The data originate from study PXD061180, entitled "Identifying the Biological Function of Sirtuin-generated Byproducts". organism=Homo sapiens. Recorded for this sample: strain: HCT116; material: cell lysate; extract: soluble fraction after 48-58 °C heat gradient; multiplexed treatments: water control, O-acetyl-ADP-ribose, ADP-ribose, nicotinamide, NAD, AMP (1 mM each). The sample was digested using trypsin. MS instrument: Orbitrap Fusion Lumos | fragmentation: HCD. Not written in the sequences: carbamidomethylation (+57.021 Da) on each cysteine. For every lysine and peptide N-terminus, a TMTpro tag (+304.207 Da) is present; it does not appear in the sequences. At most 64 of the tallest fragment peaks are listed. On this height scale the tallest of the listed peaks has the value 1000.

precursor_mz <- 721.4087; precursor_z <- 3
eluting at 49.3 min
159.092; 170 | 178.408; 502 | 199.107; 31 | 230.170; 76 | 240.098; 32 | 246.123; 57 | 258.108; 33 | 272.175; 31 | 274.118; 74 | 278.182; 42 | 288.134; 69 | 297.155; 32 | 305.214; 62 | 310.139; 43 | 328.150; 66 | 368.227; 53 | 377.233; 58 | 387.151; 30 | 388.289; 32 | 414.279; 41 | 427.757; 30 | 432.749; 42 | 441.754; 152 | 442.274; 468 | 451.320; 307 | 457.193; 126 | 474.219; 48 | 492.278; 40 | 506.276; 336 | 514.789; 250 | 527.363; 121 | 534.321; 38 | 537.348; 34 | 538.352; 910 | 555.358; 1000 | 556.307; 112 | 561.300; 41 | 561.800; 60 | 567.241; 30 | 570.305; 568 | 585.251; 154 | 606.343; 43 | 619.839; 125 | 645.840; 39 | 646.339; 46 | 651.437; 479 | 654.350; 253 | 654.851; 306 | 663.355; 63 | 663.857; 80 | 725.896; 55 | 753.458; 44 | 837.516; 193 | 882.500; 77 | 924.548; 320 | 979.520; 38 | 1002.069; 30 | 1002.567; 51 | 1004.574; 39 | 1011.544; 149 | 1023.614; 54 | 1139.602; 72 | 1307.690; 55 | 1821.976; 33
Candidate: HIPTEEQVSWLSK, probability 0.99
Monoisotopic mass: 2161.2028 Da
Precursor mass error: +0.7 ppm
Share of listed intensity explained: 81%
Cleavages seen: 11 of 12
Organism: Homo sapiens
Measured neutral mass: 2161.204 Da
Peptide ends: one end was not made by the enzyme
Stretches of unproven order: P3-T4
Peak annotations: 159.09 (immonium W), 199.11 (int. PT), 240.10 (int. EQ-H2O), 246.12 (int. SW-CO), 258.11 (int. EQ), 274.12 (int. SW), 278.18 (b2 2+), 305.21 (cleaved tag), 310.14 (int. PTE-H2O), 328.15 (int. PTE), 368.23 (b4-H2O 2+), 377.23 (b4 2+), 387.15 (int. EEQ), 414.28 (a1), 432.75 (b5-H2O 2+), 441.75 (b5 2+), 442.27 (b1), 451.32 (y1), 457.19 (int. PTEE), 506.28 (b6 2+), 527.36 (a2), 537.35 (b2-H2O), 538.35 (y2), 555.36 (b2), 561.30 (b7-H2O 2+), 570.31 (b7 2+), 585.25 (int. PTEEQ), 619.84 (b8 2+), 651.44 (y3), 654.35 (b9-H2O 2+), 654.85 (b9-H2O 2+ isotope), 663.36 (b9 2+), 663.86 (b9 2+ isotope), 753.46 (b4), 837.52 (y4), 882.50 (b5), 924.55 (y5), 1011.54 (b6), 1023.61 (y6), 1139.60 (b7), 1307.69 (b9-H2O)